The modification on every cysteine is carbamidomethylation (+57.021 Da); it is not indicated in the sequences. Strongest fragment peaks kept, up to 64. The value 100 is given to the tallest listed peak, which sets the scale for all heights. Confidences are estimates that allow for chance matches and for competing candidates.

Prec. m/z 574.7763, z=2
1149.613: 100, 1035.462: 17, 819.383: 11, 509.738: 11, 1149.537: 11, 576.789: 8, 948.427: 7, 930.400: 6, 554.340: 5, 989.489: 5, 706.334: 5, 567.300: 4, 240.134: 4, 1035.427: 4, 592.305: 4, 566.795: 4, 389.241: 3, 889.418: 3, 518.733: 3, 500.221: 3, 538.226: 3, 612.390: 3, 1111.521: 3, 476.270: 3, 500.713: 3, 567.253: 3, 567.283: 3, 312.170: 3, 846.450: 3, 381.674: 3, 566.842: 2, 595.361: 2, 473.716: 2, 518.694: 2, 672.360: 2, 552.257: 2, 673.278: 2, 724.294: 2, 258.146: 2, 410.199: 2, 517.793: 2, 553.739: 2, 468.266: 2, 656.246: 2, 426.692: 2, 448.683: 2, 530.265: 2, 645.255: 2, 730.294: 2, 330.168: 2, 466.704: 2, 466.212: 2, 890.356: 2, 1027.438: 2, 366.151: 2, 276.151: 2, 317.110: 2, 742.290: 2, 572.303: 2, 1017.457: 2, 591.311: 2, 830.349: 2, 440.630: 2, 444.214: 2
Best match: LSENNDSLEK - confident, 99%
Modifications: none; Calculated mass: 1147.5357 Da; Intensity explained: 22%; Bond coverage: 7 of 9; From protein: DUF72 domain-containing protein (CCNA_03207, A0A0H3CBQ6); Residues: 109-118; Termini: one end was not made by the enzyme
Peaks accounted for:
1149.613: 100 unassigned, 1035.462: 17 y9, 819.383: 11 y7, 509.738: 11 unassigned, 1149.537: 11 unassigned, 576.789: 8 unassigned, 948.427: 7 y8, 930.400: 6 y8-18, 554.340: 5 unassigned, 989.489: 5 unassigned, 706.334: 5 unassigned, 567.300: 4 unassigned, 240.134: 4 unassigned, 1035.427: 4 unassigned, 592.305: 4 unassigned, 566.795: 4 unassigned, 389.241: 3 y3, 889.418: 3 unassigned, 518.733: 3 unassigned, 500.221: 3 unassigned, 538.226: 3 unassigned, 612.390: 3 unassigned, 1111.521: 3 unassigned, 476.270: 3 y4, 500.713: 3 unassigned, 567.253: 3 unassigned, 567.283: 3 unassigned, 312.170: 3 unassigned, 846.450: 3 unassigned, 381.674: 3 unassigned, 566.842: 2 unassigned, 595.361: 2 unassigned, 473.716: 2 unassigned, 518.694: 2 unassigned, 672.360: 2 unassigned, 552.257: 2 unassigned, 673.278: 2 b6, 724.294: 2 unassigned, 258.146: 2 y2-18, 410.199: 2 y7^2+, 517.793: 2 unassigned, 553.739: 2 unassigned, 468.266: 2 unassigned, 656.246: 2 b6-17, 426.692: 2 unassigned, 448.683: 2 unassigned, 530.265: 2 unassigned, 645.255: 2 unassigned, 730.294: 2 unassigned, 330.168: 2 b3, 466.704: 2 unassigned, 466.212: 2 y8-17^2+, 890.356: 2 unassigned, 1027.438: 2 unassigned, 366.151: 2 unassigned, 276.151: 2 y2, 317.110: 2 internal NDS, 742.290: 2 b7-18, 572.303: 2 unassigned, 1017.457: 2 y9-18, 591.311: 2 unassigned, 830.349: 2 unassigned, 440.630: 2 unassigned, 444.214: 2 b4

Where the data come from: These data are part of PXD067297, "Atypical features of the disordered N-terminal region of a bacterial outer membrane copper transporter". Taxonomy: Caulobacter vibrioides NA1000. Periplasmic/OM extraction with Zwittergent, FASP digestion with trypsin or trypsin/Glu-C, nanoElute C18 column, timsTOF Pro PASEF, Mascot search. Recorded for this sample: strain: NA1000; medium: PYE. Peptides were generated by digestion with trypsin. The instrument was timsTOF Pro.